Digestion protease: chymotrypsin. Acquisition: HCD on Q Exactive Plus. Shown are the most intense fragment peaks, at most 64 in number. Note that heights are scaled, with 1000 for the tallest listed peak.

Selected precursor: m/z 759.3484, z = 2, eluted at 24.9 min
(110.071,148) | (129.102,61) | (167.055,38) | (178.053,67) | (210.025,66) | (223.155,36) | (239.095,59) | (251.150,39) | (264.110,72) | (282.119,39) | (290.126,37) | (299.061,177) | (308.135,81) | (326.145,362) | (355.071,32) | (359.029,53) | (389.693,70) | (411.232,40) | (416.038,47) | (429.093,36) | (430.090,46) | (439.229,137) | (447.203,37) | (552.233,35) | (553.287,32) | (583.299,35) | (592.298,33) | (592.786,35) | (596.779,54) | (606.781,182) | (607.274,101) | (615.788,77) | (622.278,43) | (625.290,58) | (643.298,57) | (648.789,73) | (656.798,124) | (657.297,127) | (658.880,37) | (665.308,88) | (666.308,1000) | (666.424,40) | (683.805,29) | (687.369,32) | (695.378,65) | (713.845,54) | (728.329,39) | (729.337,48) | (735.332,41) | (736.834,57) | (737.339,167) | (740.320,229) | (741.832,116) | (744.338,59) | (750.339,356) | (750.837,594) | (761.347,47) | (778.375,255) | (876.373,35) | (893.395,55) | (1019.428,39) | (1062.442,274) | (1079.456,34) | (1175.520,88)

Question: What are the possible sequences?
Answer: STHIGEDRC[Carbamidomethyl]RTW
Confidence: confident

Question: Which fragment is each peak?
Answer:
| m/z | ion |
|---|---|
| 110.07 | imm H |
| 223.16 | internal HI-CO |
| 251.15 | internal HI |
| 308.14 | b(3)-H2O |
| 326.15 | b(3) |
| 411.23 | a(4) |
| 439.23 | b(4) |
| 447.20 | y(6)(2+) |
| 596.78 | y(9)(2+) |
| 606.78 | b(10)(2+) |
| 607.27 | b(6)-H2O |
| 622.28 | y(4) |
| 625.29 | b(6) |
| 648.79 | b(11)-NH3(2+) |
| 656.80 | y(10)-NH3(2+) |
| 657.30 | b(11)(2+) |
| 665.31 | y(10)(2+) |
| 740.32 | b(7) |
| 750.34 | precursor-H2O(2+) |
| 750.84 | precursor-NH3(2+) |
| 761.35 | y(5)-NH3 |
| 778.38 | y(5) |
| 876.37 | y(6)-NH3 |
| 893.40 | y(6) |
| 1062.44 | y(8)-NH3 |
| 1079.46 | y(8) |
| 1175.52 | y(9)-NH3 |